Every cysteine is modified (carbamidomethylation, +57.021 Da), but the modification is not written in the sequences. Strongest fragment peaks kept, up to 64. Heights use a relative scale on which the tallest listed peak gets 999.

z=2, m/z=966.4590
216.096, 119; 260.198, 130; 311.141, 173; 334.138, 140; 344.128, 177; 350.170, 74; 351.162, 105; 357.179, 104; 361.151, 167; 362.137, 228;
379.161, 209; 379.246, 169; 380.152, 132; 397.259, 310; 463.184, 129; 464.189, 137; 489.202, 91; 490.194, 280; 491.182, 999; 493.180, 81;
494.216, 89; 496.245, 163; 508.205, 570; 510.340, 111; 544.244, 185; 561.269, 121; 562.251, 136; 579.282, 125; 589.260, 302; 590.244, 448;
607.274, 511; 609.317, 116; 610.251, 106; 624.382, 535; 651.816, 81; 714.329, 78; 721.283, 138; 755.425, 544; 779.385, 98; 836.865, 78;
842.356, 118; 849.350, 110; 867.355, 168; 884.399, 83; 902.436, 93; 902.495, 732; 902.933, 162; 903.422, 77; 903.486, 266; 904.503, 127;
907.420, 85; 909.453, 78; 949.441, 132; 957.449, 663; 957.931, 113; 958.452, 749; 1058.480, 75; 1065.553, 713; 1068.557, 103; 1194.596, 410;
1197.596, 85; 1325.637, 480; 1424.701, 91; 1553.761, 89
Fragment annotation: none
Hits: no confident match
Measured neutral mass: 1930.903 Da

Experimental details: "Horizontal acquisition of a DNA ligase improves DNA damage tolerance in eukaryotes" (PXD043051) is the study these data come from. The sample was prepared from Adineta vaga. Sample details: material: whole animal soluble protein extract. The protein sample was treated with trypsin for digestion. Acquisition was done on timsTOF Pro.